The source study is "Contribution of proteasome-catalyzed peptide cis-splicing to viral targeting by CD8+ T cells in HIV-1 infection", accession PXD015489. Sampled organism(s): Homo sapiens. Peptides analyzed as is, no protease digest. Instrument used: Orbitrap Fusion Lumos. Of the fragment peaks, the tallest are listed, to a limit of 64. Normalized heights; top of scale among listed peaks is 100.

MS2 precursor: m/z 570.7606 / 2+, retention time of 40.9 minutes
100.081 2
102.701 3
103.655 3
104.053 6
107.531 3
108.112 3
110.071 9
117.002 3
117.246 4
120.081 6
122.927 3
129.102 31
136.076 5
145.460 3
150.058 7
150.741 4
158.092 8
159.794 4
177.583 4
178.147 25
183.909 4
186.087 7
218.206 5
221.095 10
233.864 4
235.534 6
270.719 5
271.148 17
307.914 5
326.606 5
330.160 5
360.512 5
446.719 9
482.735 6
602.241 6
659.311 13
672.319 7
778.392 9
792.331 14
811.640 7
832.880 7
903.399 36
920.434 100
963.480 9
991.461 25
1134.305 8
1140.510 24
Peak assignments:
ion	m/z
y1+ +M	150.058
y2+ +A	221.095
b5+	659.311
b5++	330.160
b8+ +FNA	991.461
y5-NH3+	602.241
b7-NH3+	903.399
precursor+	1140.510
internal-NA-CO	158.092
internal-NA	186.087
M immonium	104.053
H immonium	110.071
F immonium	120.081
Y immonium	136.076
Peptide: KTYEHFNAM
Confidence in the match: 0.90
Alternative assignments: nothing close
Modifications: none
Mass error: -0.3 ppm
Share of listed intensity explained: 34%
Bond coverage: 3 of 8
Organism: Homo sapiens
Neutral mass: 1139.507 Da
Order taken from the database: K1-H5, F6-N7